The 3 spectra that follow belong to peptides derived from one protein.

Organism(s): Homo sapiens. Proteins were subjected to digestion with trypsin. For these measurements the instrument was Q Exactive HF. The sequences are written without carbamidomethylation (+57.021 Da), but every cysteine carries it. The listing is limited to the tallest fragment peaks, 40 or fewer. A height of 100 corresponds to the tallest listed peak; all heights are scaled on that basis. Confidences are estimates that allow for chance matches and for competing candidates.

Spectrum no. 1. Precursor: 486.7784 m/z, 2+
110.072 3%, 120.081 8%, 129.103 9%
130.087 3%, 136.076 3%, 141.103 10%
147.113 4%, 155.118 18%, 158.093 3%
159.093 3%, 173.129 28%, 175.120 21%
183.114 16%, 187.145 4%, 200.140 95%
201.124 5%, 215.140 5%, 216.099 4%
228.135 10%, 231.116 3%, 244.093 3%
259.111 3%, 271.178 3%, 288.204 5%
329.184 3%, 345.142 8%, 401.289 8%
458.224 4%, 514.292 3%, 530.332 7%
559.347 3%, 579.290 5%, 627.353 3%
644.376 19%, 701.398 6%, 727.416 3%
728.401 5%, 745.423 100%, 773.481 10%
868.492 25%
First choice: NITNELLR, 99%
Annotated peaks: [(175.12, "y1"), (288.20, "y2"), (401.29, "y3"), (530.33, "y4"), (644.38, "y5"), (745.42, "y6"), (228.14, "b2"), (329.18, "b3"), (158.09, "y1-NH3"), (271.18, "y2-NH3"), (627.35, "y5-NH3"), (727.42, "y6-H2O"), (728.40, "y6-NH3"), (200.14, "a2"), (187.15, "internal IT-CO"), (215.14, "internal IT"), (216.10, "internal TN"), (244.09, "internal NE"), (345.14, "internal TNE"), (458.22, "internal ITNE")]

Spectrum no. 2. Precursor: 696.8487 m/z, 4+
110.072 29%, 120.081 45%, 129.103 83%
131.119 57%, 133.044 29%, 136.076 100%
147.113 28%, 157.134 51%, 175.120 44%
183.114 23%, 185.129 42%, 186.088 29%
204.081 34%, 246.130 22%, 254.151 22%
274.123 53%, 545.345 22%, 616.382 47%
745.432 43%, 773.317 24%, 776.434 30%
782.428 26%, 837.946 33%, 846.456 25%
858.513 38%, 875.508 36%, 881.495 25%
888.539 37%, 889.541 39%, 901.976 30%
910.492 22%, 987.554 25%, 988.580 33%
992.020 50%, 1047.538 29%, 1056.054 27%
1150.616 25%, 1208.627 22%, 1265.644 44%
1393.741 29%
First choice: ICANSQQYQQAVKDYELEAEKLR, 99%
Annotated peaks: [(175.12, "y1"), (545.35, "y4"), (616.38, "y5"), (745.43, "y6"), (858.51, "y7"), (987.55, "y8"), (1150.62, "y9"), (1265.64, "y10"), (1393.74, "y11"), (782.43, "y13++"), (846.46, "y14++"), (910.49, "y15++"), (992.02, "y16++"), (1056.05, "y17++"), (274.12, "b2"), (837.95, "y14-NH3++"), (901.98, "y15-NH3++"), (1047.54, "y17-NH3++"), (246.13, "a2"), (186.09, "internal AN"), (133.04, "Imm-C(cam)"), (136.08, "Imm-Y")]

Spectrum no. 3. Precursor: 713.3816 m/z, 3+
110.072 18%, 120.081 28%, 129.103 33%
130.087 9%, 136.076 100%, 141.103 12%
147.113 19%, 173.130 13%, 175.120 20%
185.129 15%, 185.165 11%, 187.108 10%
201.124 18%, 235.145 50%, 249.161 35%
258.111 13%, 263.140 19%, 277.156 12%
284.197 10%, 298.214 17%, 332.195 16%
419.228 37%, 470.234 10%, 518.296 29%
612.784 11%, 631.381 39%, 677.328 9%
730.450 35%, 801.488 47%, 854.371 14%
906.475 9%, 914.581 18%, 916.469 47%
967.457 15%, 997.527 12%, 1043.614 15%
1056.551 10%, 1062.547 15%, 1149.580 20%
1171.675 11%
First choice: YVNKDM[+15.9949]SIQELAVLVSGQK, 99%
Annotated peaks: [(147.11, "y1"), (332.20, "y3"), (419.23, "y4"), (518.30, "y5"), (631.38, "y6"), (730.45, "y7"), (801.49, "y8"), (1043.61, "y10"), (1171.68, "y11"), (263.14, "b2"), (854.37, "b7"), (967.46, "b8"), (612.78, "b10++"), (129.10, "y1-H2O"), (130.09, "y1-NH3"), (235.15, "a2"), (173.13, "internal SI-CO"), (185.13, "internal LA"), (187.11, "internal VS"), (201.12, "internal SI"), (258.11, "internal QE"), (284.20, "internal LAV"), (136.08, "Imm-Y")]

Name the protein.
Periplakin (PPL, O60437).